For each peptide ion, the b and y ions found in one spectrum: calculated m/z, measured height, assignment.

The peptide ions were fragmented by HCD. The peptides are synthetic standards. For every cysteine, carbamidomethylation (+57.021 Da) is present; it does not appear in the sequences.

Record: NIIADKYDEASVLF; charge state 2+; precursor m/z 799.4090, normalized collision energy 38
<peaks>
166.086 = 30 y1
228.134 = 100 b2
279.170 = 41 y2
341.218 = 36 b3
412.255 = 9 b4
467.237 = 1 b8^2
527.282 = 7 b5
531.759 = 2 b9^2
655.377 = 3 b6
660.328 = 1 b12^2
818.441 = 9 b7
933.468 = 9 b8
1062.510 = 9 b9
1133.547 = 4 b10
1220.579 = 4 b11
</peaks>

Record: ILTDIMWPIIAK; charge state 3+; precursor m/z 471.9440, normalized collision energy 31
<peaks>
147.113 = 15 y1
218.150 = 36 y2
227.175 = 15 b2
271.189 = 33 y5^2
331.234 = 39 y3
443.250 = 5 b4
444.318 = 22 y4
541.371 = 100 y5
687.375 = 3 b6
727.450 = 18 y6
858.491 = 3 y7
</peaks>

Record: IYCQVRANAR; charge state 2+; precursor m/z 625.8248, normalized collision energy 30
<peaks>
175.119 = 100 y1
246.156 = 8 y2
277.155 = 28 b2
360.199 = 6 y3
407.736 = 11 y7^2
431.236 = 30 y4
437.185 = 27 b3
487.751 = 10 y8^2
503.250 = 9 b8^2
569.283 = 31 y9^2
820.413 = 22 b6
1005.493 = 18 b8
1076.531 = 47 b9
</peaks>

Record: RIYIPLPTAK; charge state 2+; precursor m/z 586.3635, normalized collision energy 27
<peaks>
147.113 = 13 y1
218.150 = 19 y2
319.198 = 2 y3
322.200 = 8 b5^2
378.742 = 3 b6^2
416.250 = 53 y4
427.268 = 4 b7^2
433.256 = 1 b3
477.792 = 4 b8^2
546.340 = 25 b4
626.387 = 14 y6
643.393 = 2 b5
739.471 = 3 y7
756.477 = 100 b6
902.535 = 2 y8
954.577 = 20 b8
1015.619 = 4 y9
1025.614 = 23 b9
</peaks>

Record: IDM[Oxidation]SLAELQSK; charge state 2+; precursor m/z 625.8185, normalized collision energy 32
<peaks>
147.113 = 8 y1
229.118 = 30 b2
234.145 = 34 y2
338.187 = 1 y6^2
362.203 = 26 y3
376.154 = 19 b3
394.729 = 1 y7^2
463.186 = 13 b4
475.287 = 42 y4
511.763 = 9 y9^2
569.276 = 3 y10^2
576.270 = 3 b5
604.330 = 38 y5
647.307 = 2 b6
675.367 = 100 y6
776.349 = 4 b7
788.451 = 34 y7
875.483 = 58 y8
889.434 = 1 b8
1022.519 = 12 y9
1137.546 = 20 y10
</peaks>

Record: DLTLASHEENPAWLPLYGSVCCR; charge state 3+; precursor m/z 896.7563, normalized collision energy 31
<peaks>
175.119 = 3 y1
229.118 = 2 b2
330.166 = 3 b3
335.150 = 1 y2
443.250 = 1 b4
451.186 = 1 y7^2
495.180 = 6 y3
498.735 = 1 b9^2
514.287 = 1 b5
555.757 = 9 b10^2
556.255 = 32 y9^2
594.249 = 3 y4
604.283 = 10 b11^2
612.797 = 4 y10^2
639.802 = 9 b12^2
681.281 = 6 y5
732.841 = 10 b13^2
738.302 = 26 y6
789.383 = 3 b14^2
789.881 = 3 y13^2
837.910 = 1 b15^2
867.421 = 4 b8
901.365 = 27 y7
996.463 = 6 b9
1014.450 = 7 y8
1110.506 = 30 b10
1111.502 = 100 y9
1207.559 = 2 b11
1224.586 = 9 y10
1278.596 = 35 b12
1410.666 = 5 y11
1464.675 = 7 b13
1577.759 = 7 b14
1578.756 = 6 y13
</peaks>

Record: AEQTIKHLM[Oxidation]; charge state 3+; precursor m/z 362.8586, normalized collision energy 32
<peaks>
166.053 = 100 y1
201.087 = 19 b2
279.137 = 38 y2
329.191 = 6 y5^2
379.715 = 19 y6^2
416.196 = 68 y3
544.291 = 57 y4
657.375 = 29 y5
758.423 = 37 y6
</peaks>

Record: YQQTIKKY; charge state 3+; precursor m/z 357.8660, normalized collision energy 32
<peaks>
182.081 = 56 y1
276.181 = 4 y4^2
292.129 = 17 b2
310.176 = 100 y2
326.705 = 12 y5^2
390.734 = 3 y6^2
438.271 = 68 y3
445.758 = 38 b7^2
454.764 = 4 y7^2
551.355 = 16 y4
652.403 = 23 y5
</peaks>

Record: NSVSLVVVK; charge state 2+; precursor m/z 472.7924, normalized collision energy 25
<peaks>
147.113 = 10 y1
202.082 = 45 b2
246.181 = 10 y2
279.205 = 1 y5^2
301.151 = 24 b3
322.721 = 1 y6^2
345.250 = 11 y3
372.255 = 3 y7^2
388.183 = 2 b4
415.771 = 2 y8^2
444.318 = 12 y4
501.267 = 1 b5
557.402 = 12 y5
600.335 = 1 b6
644.434 = 100 y6
699.404 = 1 b7
743.503 = 50 y7
798.472 = 1 b8
830.535 = 10 y8
</peaks>

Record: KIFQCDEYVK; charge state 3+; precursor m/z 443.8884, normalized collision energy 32
<peaks>
147.113 = 100 y1
242.186 = 22 b2
246.181 = 19 y2
259.160 = 6 b4^2
389.255 = 17 b3
409.245 = 22 y3
471.205 = 8 y7^2
517.313 = 10 b4
538.287 = 19 y4
653.314 = 23 y5
792.371 = 6 b6
813.345 = 12 y6
</peaks>